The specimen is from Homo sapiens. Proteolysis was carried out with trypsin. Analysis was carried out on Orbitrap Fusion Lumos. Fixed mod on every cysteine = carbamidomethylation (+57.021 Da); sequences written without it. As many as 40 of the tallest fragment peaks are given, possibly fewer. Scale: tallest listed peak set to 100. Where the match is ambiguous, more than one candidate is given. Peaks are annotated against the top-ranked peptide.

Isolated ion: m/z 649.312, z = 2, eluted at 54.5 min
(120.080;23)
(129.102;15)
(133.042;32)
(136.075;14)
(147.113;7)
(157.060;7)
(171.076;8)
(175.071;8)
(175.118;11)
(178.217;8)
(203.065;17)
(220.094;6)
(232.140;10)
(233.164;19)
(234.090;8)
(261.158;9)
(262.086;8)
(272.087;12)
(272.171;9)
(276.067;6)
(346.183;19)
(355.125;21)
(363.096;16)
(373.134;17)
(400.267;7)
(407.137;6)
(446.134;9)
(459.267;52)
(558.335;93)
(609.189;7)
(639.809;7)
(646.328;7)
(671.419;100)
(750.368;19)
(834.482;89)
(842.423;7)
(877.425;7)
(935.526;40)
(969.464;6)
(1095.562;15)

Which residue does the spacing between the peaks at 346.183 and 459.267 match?
The peaks are 113.084 apart, matching leucine or isoleucine (L/I) with residue mass 113.084.

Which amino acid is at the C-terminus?
That is arginine (R).

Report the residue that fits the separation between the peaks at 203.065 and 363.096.
The gap amounts to 160.031; the matching residue is cysteine (C) with carbamidomethylation at residue mass 160.031.

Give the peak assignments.
ion	m/z
y6	671.419
y5	558.335
y7	834.482
y4	459.267
y8	935.526
imm(C(cam))	133.042
y3	346.183
b2	203.065
b3	363.096
y9	1095.562
imm(Y)	136.075
y1	175.118
y2	232.140
b4-H2O	446.134
a2	175.071
internal CT	262.086
internal CT-CO	234.090

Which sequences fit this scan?
SDCTYIVLNGR - near certain, 99%